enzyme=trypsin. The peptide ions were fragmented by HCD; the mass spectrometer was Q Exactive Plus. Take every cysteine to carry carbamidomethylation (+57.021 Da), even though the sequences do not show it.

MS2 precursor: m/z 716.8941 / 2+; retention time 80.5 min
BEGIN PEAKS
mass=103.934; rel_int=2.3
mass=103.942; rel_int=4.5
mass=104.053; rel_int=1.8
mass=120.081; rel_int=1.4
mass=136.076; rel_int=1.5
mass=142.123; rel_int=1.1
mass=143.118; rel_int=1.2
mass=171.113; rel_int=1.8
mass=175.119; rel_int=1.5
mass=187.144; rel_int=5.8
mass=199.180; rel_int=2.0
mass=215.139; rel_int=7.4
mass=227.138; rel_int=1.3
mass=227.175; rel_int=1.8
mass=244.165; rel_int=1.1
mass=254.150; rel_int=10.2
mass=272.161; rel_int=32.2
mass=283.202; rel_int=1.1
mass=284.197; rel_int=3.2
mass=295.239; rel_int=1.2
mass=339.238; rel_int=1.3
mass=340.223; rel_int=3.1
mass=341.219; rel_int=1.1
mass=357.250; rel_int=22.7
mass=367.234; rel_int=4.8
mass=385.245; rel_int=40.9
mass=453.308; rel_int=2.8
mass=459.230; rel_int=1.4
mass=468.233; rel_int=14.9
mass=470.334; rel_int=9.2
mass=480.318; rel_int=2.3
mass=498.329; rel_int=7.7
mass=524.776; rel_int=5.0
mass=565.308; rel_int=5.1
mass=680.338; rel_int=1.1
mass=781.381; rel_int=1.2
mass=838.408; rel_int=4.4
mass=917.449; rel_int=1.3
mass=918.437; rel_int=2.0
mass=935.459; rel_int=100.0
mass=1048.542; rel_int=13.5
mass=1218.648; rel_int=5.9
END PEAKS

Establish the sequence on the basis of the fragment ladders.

For precursor m/z 716.8941 and charge 2+: neutral mass 1431.774 Da.

y ions read from the C-terminal end; the starting point is water plus a proton (19.018):
y1 175.119: +156.101 = R
y(n) 565.308: +390.189 = an unread stretch
y(n) 680.338: +115.030 = D
y(n) 781.381: +101.043 = T
y(n) 838.408: +57.027 = G
y(n) 935.459: +97.051 = P
y(n) 1048.542: +113.083 = L/I
y(n) 1218.648: +170.106 = possibly A + V, or G + L/I
Last y ion to whole peptide (MH+): 214.13 = possibly L/I + T

b series, N-terminal end first, starting from the mass of a proton (1.007):
b2 215.139: +214.132 = possibly L/I + T
b3 272.161: +57.022 = G
b4 385.245: +113.084 = L/I
b5 498.329: +113.084 = L/I

Sequence with mass gaps: [gap 214.132]GLLPGTD[gap 390.189]R. L is written for L/I.

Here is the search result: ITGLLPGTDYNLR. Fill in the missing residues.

214.132: IT, 214.132 by calculation
390.189: YNL, 390.190 by calculation
The peptide's calculated mass is 1431.772 Da.

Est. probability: 99%
Fragment matches:
136.076 → Imm-Y
143.118 → int. GL-28
171.113 → int. GL
175.119 → y1
187.144 → a2
199.180 → int. LL-28
215.139 → b2
227.175 → int. LL
244.165 → a3
254.150 → b3-18
272.161 → b3
284.197 → int. GLL
357.250 → a4
367.234 → b4-18
385.245 → b4
459.230 → y8-18^2+
468.233 → y8^2+
470.334 → a5
480.318 → b5-18
498.329 → b5
524.776 → y9^2+
565.308 → y4
680.338 → y5
781.381 → y6
838.408 → y7
917.449 → y8-18
918.437 → y8-17
935.459 → y8
1048.542 → y9
1218.648 → y11